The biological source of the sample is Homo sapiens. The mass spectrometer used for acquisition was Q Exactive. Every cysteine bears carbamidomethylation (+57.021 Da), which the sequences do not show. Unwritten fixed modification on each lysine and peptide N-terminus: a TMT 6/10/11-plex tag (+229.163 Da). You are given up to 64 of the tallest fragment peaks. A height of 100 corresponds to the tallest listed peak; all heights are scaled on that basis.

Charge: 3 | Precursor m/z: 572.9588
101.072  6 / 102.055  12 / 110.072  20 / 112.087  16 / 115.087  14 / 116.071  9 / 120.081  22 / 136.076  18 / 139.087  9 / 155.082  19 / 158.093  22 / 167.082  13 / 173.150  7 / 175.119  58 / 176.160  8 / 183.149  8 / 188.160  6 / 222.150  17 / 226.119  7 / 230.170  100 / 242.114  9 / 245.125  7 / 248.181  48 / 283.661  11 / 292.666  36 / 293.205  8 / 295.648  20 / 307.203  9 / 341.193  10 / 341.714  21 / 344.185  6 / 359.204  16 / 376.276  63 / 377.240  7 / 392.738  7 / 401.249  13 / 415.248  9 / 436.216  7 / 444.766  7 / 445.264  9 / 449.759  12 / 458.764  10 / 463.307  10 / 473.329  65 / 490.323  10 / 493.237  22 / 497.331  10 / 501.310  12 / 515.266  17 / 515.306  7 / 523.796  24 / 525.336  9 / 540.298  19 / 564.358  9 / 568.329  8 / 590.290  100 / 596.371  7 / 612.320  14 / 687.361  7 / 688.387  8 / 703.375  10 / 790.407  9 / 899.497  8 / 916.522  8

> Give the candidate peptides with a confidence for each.
GRVAS(+79.97)FSIPGSSSR
Reliability: high

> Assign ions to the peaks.
imm(R-NH3) 112.087
imm(F) 120.081
y1-NH3 158.093
y1 175.119
b2++ 222.150
tag ion 230.170
int PGS 242.114
y2-NH3 245.125
y6++ 295.648
b4++ 307.203
b5-H3PO4++ 341.714
b6-H3PO4++ 415.248
y4 436.216
b7-H3PO4++ 458.764
y5 493.237
b8-H3PO4++ 515.306
b3-NH3 525.336
precursor-H3PO4+++ 540.298
y6 590.290
b4-NH3 596.371
y7 703.375
y8 790.407
b7-H3PO4 916.522

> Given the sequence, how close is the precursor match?
The theoretical value, m/z 572.9592, yields a relative error of -0.8 ppm.